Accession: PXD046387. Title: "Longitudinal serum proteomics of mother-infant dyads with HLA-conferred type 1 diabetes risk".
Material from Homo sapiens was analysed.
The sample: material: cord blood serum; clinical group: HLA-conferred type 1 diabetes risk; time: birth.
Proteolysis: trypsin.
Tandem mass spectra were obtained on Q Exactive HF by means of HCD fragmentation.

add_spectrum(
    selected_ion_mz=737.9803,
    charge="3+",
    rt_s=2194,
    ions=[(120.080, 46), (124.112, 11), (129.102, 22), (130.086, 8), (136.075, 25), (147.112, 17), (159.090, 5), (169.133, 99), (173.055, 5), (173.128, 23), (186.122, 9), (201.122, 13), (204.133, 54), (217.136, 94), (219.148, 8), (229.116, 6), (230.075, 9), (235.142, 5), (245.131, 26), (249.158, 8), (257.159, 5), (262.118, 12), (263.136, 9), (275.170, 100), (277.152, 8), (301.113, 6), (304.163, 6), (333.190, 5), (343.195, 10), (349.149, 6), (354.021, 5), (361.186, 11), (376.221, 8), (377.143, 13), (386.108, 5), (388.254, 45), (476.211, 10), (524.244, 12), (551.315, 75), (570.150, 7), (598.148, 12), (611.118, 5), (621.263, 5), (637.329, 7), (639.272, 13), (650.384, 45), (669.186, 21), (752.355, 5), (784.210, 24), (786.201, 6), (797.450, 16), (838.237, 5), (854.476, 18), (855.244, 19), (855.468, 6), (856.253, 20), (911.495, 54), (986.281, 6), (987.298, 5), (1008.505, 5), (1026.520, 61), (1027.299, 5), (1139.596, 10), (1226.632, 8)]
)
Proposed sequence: IMNGEADAMSLDGGFVYIAGK + an iron(III) ion in place of three protons (+52.911 Da) (site open)
Confidence in the match: 0.90
Fragment ions:
immonium F	120.080
y1-H2O	129.102
y1-NH3	130.086
immonium Y	136.075
y1	147.112
int(DG)	173.055
int(SL-CO)	173.128
y2-H2O	186.122
int(SL)	201.122
y2	204.133
a2	217.136
int(LD)	229.116
int(DGG)	230.075
int(VY-CO)	235.142
b2	245.131
int(YI-CO)	249.158
y3-H2O	257.159
int(GGF)	262.118
int(VY)	263.136
y3	275.170
int(YI)	277.152
int(GFV)	304.163
int(NGE(+52.91))	354.021
int(GGFV)	361.186
int(VYI)	376.221
int(DGGF)	377.143
y4	388.254
y5	551.315
a5	570.150
b5	598.148
y6	650.384
b6	669.186
b7	784.210
y7	797.450
y8	854.476
b8	855.244
b8 M+1	856.253
y9	911.495
b9	986.281
y10-H2O	1008.505
y10	1026.520
y11	1139.596
y12	1226.632